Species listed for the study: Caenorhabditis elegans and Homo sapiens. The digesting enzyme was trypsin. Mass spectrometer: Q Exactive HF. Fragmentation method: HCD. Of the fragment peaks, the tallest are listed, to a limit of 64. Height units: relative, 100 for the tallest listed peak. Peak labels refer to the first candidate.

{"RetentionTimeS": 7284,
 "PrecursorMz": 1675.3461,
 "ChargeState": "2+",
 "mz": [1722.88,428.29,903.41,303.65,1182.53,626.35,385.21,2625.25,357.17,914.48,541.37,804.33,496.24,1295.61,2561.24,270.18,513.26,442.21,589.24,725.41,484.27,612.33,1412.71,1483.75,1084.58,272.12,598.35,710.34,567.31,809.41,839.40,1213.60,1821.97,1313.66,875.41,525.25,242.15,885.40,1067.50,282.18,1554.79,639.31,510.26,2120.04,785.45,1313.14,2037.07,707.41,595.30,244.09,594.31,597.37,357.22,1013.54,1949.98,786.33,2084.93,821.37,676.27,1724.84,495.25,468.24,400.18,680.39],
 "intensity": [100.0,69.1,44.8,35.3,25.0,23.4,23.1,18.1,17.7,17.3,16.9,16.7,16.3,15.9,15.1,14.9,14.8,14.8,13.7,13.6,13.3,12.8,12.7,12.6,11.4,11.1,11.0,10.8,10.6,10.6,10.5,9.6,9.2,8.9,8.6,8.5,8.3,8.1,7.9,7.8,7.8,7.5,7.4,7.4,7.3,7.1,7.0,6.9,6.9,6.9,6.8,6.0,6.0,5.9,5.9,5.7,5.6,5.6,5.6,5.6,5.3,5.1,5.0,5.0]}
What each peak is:
428.29 y4
541.37 y5 +I
785.45 y7 +ED
914.48 y8 +E
1013.54 y9 +V
1084.58 y10 +A
1213.60 y11 +E
1412.71 y13 +AQ
1483.75 y14 +A
1554.79 y15 +A
1722.88 y17 +PA
1821.97 y18 +V
1949.98 y20 +GA
2037.07 y21 +S
2625.25 y27
1313.14 y27^2+
242.15 b2 +IQ
357.17 b3 +D
513.26 b5 +VG
626.35 b6 +L
725.41 b7 +V
1313.66 b13
1724.84 b18
495.25 b5-H2O
496.24 b5-NH3
707.41 b7-H2O
2120.04 b23-NH3
598.35 a6
244.09 internal QD
270.18 internal VGL
272.12 internal DVG
282.18 internal PIA
385.21 internal DVGL
400.18 internal QDVG
442.21 internal PMGGV
510.26 internal PAAAAQ
589.24 internal PMGGVM(ox)
Best candidate: IQDVGLVPMGGVM(ox)SGAVPAAAAQEAVEEDIPIAK, toss-up; or IQDVGLVPM(ox)GGVMSGAVPAAAAQEAVEEDIPIAK, toss-up
Species: Homo sapiens